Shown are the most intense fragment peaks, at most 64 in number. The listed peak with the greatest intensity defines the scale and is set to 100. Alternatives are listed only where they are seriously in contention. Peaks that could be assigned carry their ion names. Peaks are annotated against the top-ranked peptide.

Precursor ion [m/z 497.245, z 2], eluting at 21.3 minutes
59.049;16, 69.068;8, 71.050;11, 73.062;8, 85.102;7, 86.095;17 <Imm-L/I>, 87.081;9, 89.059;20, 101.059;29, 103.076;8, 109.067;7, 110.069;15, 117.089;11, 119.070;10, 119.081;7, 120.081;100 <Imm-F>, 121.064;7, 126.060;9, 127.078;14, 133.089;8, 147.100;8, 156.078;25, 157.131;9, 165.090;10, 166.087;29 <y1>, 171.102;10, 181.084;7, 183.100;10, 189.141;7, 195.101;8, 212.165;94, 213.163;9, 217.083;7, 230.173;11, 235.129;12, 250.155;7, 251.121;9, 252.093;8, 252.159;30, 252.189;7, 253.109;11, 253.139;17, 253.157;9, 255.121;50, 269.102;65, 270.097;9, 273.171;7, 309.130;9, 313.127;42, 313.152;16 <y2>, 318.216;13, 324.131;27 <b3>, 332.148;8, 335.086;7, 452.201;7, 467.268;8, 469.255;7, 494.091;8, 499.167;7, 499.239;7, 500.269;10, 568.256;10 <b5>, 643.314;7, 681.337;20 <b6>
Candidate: ADHPFLFF (confidence 35%)
Measured neutral mass: 992.475 Da

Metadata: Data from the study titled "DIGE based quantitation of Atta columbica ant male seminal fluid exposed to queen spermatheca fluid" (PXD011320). The proteins were cleaved with trypsin. Instrument | 6550 iFunnel Q-TOF LC/MS.